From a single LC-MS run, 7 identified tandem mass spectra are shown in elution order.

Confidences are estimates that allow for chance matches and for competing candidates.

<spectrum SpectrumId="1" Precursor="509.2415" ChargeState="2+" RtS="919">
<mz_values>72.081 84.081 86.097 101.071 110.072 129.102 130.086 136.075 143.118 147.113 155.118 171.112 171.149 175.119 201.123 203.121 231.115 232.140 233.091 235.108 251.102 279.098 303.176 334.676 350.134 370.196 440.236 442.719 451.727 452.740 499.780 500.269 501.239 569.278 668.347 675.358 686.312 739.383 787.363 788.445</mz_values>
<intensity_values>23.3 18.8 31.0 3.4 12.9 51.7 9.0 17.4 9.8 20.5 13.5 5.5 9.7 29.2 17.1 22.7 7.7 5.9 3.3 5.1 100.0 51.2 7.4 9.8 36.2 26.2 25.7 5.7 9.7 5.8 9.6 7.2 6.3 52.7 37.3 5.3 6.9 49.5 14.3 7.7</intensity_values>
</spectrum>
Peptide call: DYAVEHQR
Estimated confidence: confident
Matched intensity: 65%
Backbone bonds with an ion: 7 of 7
Order taken from the database: none
Assigned peaks: 175.119 y_1, 303.176 y_2, 440.236 y_3, 569.278 y_4, 668.347 y_5, 334.676 y_5²⁺, 739.383 y_6, 370.196 y_6²⁺, 451.727 y_7²⁺, 279.098 b_2, 350.134 b_3, 442.719 y_7-H2O²⁺, 251.102 a_2, 143.118 internal AV-CO, 171.112 internal AV, 235.108 internal YA, 72.081 imm(V), 101.071 imm(Q), 110.072 imm(H), 136.075 imm(Y)

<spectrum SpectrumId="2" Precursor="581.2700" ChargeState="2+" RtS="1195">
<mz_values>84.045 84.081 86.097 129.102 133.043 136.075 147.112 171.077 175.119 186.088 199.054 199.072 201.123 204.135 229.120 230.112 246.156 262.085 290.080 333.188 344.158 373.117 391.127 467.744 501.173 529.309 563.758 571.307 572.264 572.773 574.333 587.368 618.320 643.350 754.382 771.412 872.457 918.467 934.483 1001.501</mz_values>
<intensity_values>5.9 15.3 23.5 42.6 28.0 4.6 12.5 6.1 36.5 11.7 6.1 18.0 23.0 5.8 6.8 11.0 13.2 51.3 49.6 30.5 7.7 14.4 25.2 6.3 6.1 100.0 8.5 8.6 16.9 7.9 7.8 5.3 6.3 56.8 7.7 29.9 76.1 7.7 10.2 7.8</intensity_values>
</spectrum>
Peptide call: C[Carbamidomethyl]ETQNPVSAR
Estimated confidence: confident
Matched intensity: 70%
Backbone bonds with an ion: 8 of 9
Protein's organism: Homo sapiens
Order taken from the database: P6-V7
Assigned peaks: 175.119 y_1, 246.156 y_2, 333.188 y_3, 529.309 y_5, 643.350 y_6, 771.412 y_7, 872.457 y_8, 1001.501 y_9, 290.080 b_2, 391.127 b_3, 754.382 y_7-NH3, 373.117 b_3-H2O, 501.173 b_4-H2O, 133.043 a_1, 262.085 a_2, 572.264 p-H2O²⁺, 230.112 internal TQ, 344.158 internal TQN, 84.045 imm(E-H2O)

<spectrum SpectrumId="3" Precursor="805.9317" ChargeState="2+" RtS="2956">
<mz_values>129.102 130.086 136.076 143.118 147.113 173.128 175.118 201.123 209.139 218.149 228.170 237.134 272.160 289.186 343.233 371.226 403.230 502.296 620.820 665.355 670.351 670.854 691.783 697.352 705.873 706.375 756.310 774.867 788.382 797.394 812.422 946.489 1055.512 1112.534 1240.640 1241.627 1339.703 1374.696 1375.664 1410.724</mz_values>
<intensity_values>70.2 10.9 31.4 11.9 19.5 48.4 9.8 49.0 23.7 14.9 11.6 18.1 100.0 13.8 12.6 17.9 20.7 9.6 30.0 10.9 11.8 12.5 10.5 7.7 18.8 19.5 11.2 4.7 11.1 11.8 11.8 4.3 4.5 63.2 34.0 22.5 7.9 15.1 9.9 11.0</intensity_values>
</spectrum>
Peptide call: TVAVKGNEFYVNAAK
Estimated confidence: confident
Matched intensity: 81%
Backbone bonds with an ion: 12 of 14
Order taken from the database: T1-V2, N7-E8
Assigned peaks: 147.113 y_1, 218.149 y_2, 289.186 y_3, 403.230 y_4, 502.296 y_5, 665.355 y_6, 812.422 y_7, 1055.512 y_9, 1112.534 y_10, 1240.640 y_11, 620.820 y_11²⁺, 1339.703 y_12, 670.351 y_12²⁺, 1410.724 y_13, 705.873 y_13²⁺, 201.123 b_2, 272.160 b_3, 371.226 b_4, 946.489 b_9, 697.352 b_13²⁺, 129.102 y_1-H2O, 130.086 y_1-NH3, 173.128 a_2, 343.233 a_4, 228.170 internal VK, 136.076 imm(Y), 670.854 y_12²⁺ 13C, 706.375 y_13²⁺ 13C

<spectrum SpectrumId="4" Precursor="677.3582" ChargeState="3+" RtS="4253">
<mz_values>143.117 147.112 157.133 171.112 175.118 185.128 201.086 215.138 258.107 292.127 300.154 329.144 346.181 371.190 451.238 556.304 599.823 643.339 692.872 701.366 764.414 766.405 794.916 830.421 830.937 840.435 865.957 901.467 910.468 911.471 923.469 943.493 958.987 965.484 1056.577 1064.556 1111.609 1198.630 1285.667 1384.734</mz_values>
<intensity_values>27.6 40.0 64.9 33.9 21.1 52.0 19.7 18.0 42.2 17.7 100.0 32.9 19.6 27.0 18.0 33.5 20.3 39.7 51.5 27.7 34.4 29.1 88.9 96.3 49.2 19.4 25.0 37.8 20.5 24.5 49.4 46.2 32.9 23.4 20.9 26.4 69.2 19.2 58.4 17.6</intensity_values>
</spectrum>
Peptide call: IADAAGFVSSPIHSSVSGTVK
Estimated confidence: confident
Matched intensity: 66%
Backbone bonds with an ion: 13 of 20
Order taken from the database: P11-I12, S14-V20
Assigned peaks: 147.112 y_1, 764.414 y_8, 901.467 y_9, 451.238 y_9²⁺, 1111.609 y_11, 556.304 y_11²⁺, 1198.630 y_12, 599.823 y_12²⁺, 1285.667 y_13, 643.339 y_13²⁺, 1384.734 y_14, 692.872 y_14²⁺, 766.405 y_15²⁺, 794.916 y_16²⁺, 865.957 y_18²⁺, 923.469 y_19²⁺, 958.987 y_20²⁺, 185.128 b_2, 300.154 b_3, 371.190 b_4, 157.133 a_2, 258.107 internal ADA, 329.144 internal ADAA

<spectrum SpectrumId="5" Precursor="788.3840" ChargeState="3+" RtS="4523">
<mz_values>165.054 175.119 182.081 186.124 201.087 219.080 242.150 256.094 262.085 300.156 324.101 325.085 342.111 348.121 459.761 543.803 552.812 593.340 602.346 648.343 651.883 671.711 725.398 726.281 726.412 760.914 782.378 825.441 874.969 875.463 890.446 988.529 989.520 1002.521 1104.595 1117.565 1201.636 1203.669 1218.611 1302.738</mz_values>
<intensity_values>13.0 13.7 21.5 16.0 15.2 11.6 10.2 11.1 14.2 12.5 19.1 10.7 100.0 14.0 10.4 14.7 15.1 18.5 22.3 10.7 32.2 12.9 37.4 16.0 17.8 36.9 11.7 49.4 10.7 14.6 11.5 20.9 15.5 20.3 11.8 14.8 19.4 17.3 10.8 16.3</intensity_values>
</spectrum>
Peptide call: LAGKPTHVNVSVVM[Oxidation]AEVDGTC[Carbamidomethyl]Y
Estimated confidence: confident
Matched intensity: 74%
Backbone bonds with an ion: 11 of 21
Protein's organism: Homo sapiens
Order taken from the database: L1-G3, K4-N9, V10-S11, D18-T20
Assigned peaks: 182.081 y_1, 342.111 y_2, 242.150 b_3, 459.761 b_9²⁺, 552.812 b_11²⁺, 1203.669 b_12, 602.346 b_12²⁺, 1302.738 b_13, 651.883 b_13²⁺, 725.398 b_14²⁺, 760.914 b_15²⁺, 825.441 b_16²⁺, 874.969 b_17²⁺, 324.101 y_2-H2O, 543.803 b_11-H2O²⁺, 593.340 b_12-H2O²⁺, 1002.521 b_20-H2O²⁺, 782.378 p-H2O³⁺, 186.124 internal GK, 201.087 internal AE, 219.080 internal M[Oxidation]A, 262.085 internal TC[Carbamidomethyl], 300.156 internal AEV, 348.121 internal M[Oxidation]AE, 648.343 internal PTHVNV, 875.463 b_17²⁺ 13C

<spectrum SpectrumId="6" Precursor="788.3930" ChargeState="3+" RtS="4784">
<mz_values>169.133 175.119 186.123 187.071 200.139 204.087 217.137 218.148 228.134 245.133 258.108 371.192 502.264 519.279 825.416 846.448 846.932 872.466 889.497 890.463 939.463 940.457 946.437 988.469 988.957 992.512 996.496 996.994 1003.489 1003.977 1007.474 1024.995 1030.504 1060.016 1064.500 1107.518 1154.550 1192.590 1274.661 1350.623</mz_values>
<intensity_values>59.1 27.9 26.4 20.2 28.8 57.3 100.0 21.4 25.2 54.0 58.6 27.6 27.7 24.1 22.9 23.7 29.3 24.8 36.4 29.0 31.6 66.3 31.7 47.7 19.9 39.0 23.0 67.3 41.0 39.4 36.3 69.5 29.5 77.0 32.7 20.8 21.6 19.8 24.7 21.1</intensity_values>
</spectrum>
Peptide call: IMLNETSYHGSGAIQEIATEAK
Estimated confidence: fairly confident
Runners-up: ADAVLTENEQVKGETFQPTER picked at isotope +1 - doubtful
Different peptides fit this precursor.
Matched intensity: 31%
Backbone bonds with an ion: 6 of 21
Order taken from the database: I1-M2, E5-H9, G10-I17, A18-E20, A21-K22
Assigned peaks (top candidate): 218.148 y_2, 519.279 y_5, 1274.661 y_13, 946.437 y_18²⁺, 1003.489 y_19²⁺, 1060.016 y_20²⁺, 245.133 b_2, 200.139 y_2-H2O, 1064.500 b_20-H2O²⁺, 217.137 a_2, 371.192 internal IQE

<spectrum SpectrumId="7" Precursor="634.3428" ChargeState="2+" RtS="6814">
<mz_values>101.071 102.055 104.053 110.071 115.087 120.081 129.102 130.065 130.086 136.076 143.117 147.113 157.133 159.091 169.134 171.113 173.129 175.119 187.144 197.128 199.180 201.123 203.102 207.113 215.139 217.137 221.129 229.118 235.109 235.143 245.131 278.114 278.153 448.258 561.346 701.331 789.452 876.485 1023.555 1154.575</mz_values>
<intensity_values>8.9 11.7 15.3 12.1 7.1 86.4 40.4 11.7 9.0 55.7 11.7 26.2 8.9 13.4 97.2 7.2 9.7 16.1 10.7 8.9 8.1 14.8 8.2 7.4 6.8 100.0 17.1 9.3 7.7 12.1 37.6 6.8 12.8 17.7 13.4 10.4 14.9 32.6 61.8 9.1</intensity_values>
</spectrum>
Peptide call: LMFSDILGIMK
Estimated confidence: confident
Matched intensity: 60%
Backbone bonds with an ion: 7 of 10
Order taken from the database: L1-M2, D5-I6, G8-I9
Assigned peaks: 147.113 y_1, 278.153 y_2, 448.258 y_4, 561.346 y_5, 789.452 y_7, 876.485 y_8, 1023.555 y_9, 245.131 b_2, 129.102 y_1-H2O, 130.086 y_1-NH3, 217.137 a_2, 143.117 internal LG-CO, 171.113 internal LG, 201.123 internal DI-CO, 207.113 internal FS-CO, 229.118 internal DI, 235.109 internal FS, 104.053 imm(M), 120.081 imm(F)

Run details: enzyme=trypsin.